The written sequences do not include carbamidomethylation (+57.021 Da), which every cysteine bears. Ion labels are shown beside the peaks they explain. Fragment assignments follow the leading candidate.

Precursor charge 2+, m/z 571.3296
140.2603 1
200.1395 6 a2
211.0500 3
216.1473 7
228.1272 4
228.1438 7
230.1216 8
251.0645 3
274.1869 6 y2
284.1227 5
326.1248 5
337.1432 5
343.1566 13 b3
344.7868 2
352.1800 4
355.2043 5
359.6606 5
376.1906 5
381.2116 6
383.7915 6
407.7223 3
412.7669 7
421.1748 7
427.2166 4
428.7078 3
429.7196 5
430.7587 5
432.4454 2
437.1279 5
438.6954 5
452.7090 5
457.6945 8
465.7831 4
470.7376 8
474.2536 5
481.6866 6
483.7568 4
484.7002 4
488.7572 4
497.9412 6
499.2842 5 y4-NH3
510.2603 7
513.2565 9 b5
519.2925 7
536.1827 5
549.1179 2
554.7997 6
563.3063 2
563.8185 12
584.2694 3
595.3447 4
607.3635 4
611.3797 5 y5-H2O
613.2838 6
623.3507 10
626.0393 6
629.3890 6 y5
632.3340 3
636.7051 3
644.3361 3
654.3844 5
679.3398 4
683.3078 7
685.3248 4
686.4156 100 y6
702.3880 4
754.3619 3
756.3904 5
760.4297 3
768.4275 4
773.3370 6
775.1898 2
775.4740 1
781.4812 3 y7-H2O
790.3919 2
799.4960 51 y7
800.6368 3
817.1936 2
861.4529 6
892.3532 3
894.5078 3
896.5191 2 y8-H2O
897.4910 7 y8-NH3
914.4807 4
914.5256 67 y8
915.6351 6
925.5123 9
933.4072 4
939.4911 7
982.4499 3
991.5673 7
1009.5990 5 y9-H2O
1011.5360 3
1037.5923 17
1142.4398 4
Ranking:
- NLDIGLELVR, 99%
PTMs: none
Error: -4.9 ppm
Explained intensity: 42%
Bonds covered: 5 of 9
Protein: Tudor and KH domain-containing protein (TDRKH, A0AAA9SM86)
Location: 496-505
Species: Bos taurus
Precursor neutral mass: 1140.645 Da

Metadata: Source species: Bos taurus. Experimental condition: strain: Holstein (donor dams); material: pooled embryos; setting: developed in vivo; time: 8-12 cell stage. Proteolysis: trypsin. Acquired on timsTOF Pro.